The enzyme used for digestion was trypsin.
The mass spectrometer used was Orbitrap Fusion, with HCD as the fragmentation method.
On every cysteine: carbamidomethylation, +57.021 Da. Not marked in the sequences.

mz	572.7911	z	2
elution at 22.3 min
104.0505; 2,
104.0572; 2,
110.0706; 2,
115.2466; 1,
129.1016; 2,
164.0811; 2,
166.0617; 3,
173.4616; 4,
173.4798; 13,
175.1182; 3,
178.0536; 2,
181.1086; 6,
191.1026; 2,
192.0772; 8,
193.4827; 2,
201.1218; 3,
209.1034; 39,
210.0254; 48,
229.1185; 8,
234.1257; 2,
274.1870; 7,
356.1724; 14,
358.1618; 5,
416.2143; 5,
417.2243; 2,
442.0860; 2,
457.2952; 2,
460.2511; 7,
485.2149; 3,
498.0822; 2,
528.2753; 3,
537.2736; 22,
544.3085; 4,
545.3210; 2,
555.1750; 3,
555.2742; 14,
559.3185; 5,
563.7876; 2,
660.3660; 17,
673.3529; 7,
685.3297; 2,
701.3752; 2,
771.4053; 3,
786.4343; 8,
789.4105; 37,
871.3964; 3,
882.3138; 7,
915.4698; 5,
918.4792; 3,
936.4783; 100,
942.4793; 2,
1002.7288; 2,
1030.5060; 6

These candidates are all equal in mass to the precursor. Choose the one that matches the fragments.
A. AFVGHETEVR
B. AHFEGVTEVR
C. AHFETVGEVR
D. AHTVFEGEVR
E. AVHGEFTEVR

(C)

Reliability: firm
Peaks accounted for: [(936.48, "y(8)"), (209.10, "b(2)"), (789.41, "y(7)"), (537.27, "y(9) 2+"), (660.37, "y(6)"), (356.17, "b(3)"), (229.12, "internal-EV"), (460.25, "y(4)"), (274.19, "y(2)"), (181.11, "a(2)"), (559.32, "y(5)"), (175.12, "y(1)"), (871.40, "b(8)"), (485.21, "b(4)"), (771.41, "y(7)-H2O"), (201.12, "internal-TV"), (685.33, "b(6)"), (563.79, "precursor-H2O 2+"), (110.07, "H immonium")]